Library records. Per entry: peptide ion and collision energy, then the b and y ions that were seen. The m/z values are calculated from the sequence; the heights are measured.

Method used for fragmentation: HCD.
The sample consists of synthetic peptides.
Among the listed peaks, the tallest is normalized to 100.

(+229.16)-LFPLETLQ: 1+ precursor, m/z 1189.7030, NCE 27
BEGIN PEAKS
147.076,2 (y1)
343.254,29 (b1)
490.323,100 (b2)
587.375,5 (b3)
700.388,34 (y6)
829.502,62 (b5)
847.456,29 (y7)
930.550,50 (b6)
1043.634,69 (b7)
END PEAKS

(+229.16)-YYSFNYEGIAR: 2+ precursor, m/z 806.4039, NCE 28
BEGIN PEAKS
175.119,65 (y1)
246.156,6 (y2)
393.234,89 (b1)
416.262,100 (y4)
545.304,7 (y5)
556.297,41 (b2)
643.329,21 (b3)
708.367,9 (y6)
822.410,17 (y7)
904.440,39 (b5)
969.479,16 (y8)
1056.511,44 (y9)
1067.504,19 (b6)
1196.546,58 (b7)
1219.574,78 (y10)
1253.568,38 (b8)
1366.652,22 (b9)
1437.689,18 (b10)
END PEAKS

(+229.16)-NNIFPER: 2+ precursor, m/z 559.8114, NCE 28
BEGIN PEAKS
175.119,100 (y1)
304.162,2 (y2)
344.213,16 (b1)
401.214,20 (y3)
458.256,47 (b2)
548.283,17 (y4)
571.340,72 (b3)
661.367,10 (y5)
718.409,87 (b4)
775.410,16 (y6)
815.461,2 (b5)
944.504,45 (b6)
END PEAKS

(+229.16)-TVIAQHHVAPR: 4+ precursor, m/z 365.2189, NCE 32
BEGIN PEAKS
175.119,23 (y1)
272.172,21 (y2)
290.172,24 (y5++)
331.218,73 (b1)
343.209,28 (y3)
358.701,34 (y6++)
430.286,100 (b2)
442.277,42 (y4)
458.249,25 (y8++)
514.791,6 (y9++)
543.370,10 (b3)
579.336,56 (y5)
716.395,22 (y6)
742.466,3 (b5)
END PEAKS

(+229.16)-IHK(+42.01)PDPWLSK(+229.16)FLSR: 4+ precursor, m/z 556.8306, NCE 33
BEGIN PEAKS
175.119,2 (y1)
325.713,28 (b3++)
343.254,4 (b1)
374.239,1 (b4++)
431.753,37 (b5++)
454.941,16 (y9+++)
480.313,14 (b2)
483.800,9 (y6++)
522.303,1 (y4)
525.635,6 (y11+++)
540.342,15 (y7++)
573.319,1 (b7++)
582.336,3 (y12+++)
633.382,10 (y8++)
650.419,16 (b3)
681.908,100 (y9++)
739.422,7 (y10++)
787.948,29 (y11++)
862.498,4 (b5)
END PEAKS

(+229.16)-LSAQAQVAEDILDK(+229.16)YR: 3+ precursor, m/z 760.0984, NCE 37
BEGIN PEAKS
175.119,33 (y1)
338.182,11 (y2)
343.254,44 (b1)
348.224,94 (y3++)
405.737,6 (y4++)
430.286,28 (b2)
462.279,6 (y5++)
501.323,33 (b3)
518.821,100 (y6++)
576.335,22 (y7++)
629.382,78 (b4)
640.856,6 (y8++)
676.375,17 (y9++)
695.440,39 (y3)
700.419,50 (b5)
725.909,11 (y10++)
789.938,6 (y11++)
810.467,17 (y4)
825.457,11 (y12++)
828.478,72 (b6)
889.486,11 (y13++)
923.551,22 (y5)
925.004,11 (y14++)
927.546,22 (b7)
968.521,28 (y15++)
971.057,11 (b14++)
998.583,11 (b8)
1036.635,17 (y6)
1052.588,17 (b15++)
1127.626,6 (b9)
1151.662,17 (y7)
1242.653,33 (b10)
1280.705,17 (y8)
1351.742,33 (y9)
1450.810,11 (y10)
1583.848,11 (b13)
END PEAKS

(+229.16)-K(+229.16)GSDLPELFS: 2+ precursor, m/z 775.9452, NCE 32
BEGIN PEAKS
253.118,12 (y2)
480.300,33 (b5++)
528.826,13 (b6++)
587.428,3 (b1)
592.298,4 (y5)
593.348,100 (b7++)
649.890,48 (b8++)
723.424,9 (b9++)
846.509,14 (b4)
959.593,9 (b5)
1185.688,4 (b7)
1298.772,1 (b8)
END PEAKS

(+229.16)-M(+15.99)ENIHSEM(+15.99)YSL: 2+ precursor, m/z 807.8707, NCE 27
BEGIN PEAKS
110.071,2 (Imm-H)
219.134,3 (y2)
377.206,2 (b1)
382.197,3 (y3)
435.721,8 (b5++)
479.237,8 (b6++)
506.248,3 (b2)
529.233,10 (y4)
543.758,31 (b7++)
617.276,100 (b8++)
620.291,5 (b3)
658.275,3 (y5)
698.807,82 (b9++)
742.323,54 (b10++)
745.307,7 (y6)
870.434,28 (b5)
882.366,12 (y7)
957.466,8 (b6)
995.450,1 (y8)
1086.509,8 (b7)
END PEAKS

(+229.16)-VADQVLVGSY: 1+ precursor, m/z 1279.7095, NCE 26
BEGIN PEAKS
329.239,5 (b1)
400.276,4 (b2)
515.303,28 (b3)
643.361,18 (b4)
742.430,46 (b5)
855.514,70 (b6)
954.582,100 (b7)
1011.604,24 (b8)
1098.636,21 (b9)
END PEAKS

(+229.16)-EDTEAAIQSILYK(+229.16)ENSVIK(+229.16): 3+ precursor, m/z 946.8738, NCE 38
BEGIN PEAKS
359.213,33 (b1)
376.276,100 (y1)
474.240,90 (b2)
489.360,52 (y2)
575.287,15 (b3)
588.428,16 (y3)
638.405,18 (y7++)
675.460,22 (y4)
704.330,47 (b4)
719.937,24 (y8++)
775.367,54 (b5)
789.503,28 (y5)
833.021,8 (y10++)
846.404,94 (b6)
876.537,13 (y11++)
918.546,33 (y6)
940.567,14 (y12++)
959.488,46 (b7)
961.038,17 (b13++)
997.109,10 (y13++)
1025.559,13 (b14++)
1032.627,10 (y14++)
1068.146,11 (y15++)
1082.581,10 (b15++)
1087.547,18 (b8)
1126.097,8 (b16++)
1132.667,4 (y16++)
1174.579,14 (b9)
1175.631,11 (b17++)
1183.191,7 (y17++)
1232.173,6 (b18++)
1240.704,5 (y18++)
1275.804,10 (y7)
1287.663,6 (b10)
1400.747,7 (b11)
1438.867,11 (y8)
1551.951,8 (y9)
1563.810,4 (b12)
END PEAKS

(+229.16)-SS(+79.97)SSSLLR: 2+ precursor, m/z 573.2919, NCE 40
BEGIN PEAKS
175.119,100 (y1)
288.203,7 (y2)
317.202,15 (b1)
401.287,5 (y3)
484.201,3 (b2)
488.319,6 (y4)
571.233,2 (b3)
575.351,5 (y5)
658.265,2 (b4)
662.383,16 (y6)
745.297,2 (b5)
END PEAKS

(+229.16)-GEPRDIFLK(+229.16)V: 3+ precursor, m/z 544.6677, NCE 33
BEGIN PEAKS
118.086,1 (y1)
287.192,1 (b1)
335.198,4 (b4++)
392.711,12 (b5++)
416.234,58 (b2)
449.253,2 (b6++)
475.344,9 (y2)
579.329,2 (b8++)
588.428,6 (y3)
608.884,100 (y8++)
735.497,6 (y4)
848.581,4 (y5)
963.608,2 (y6)
END PEAKS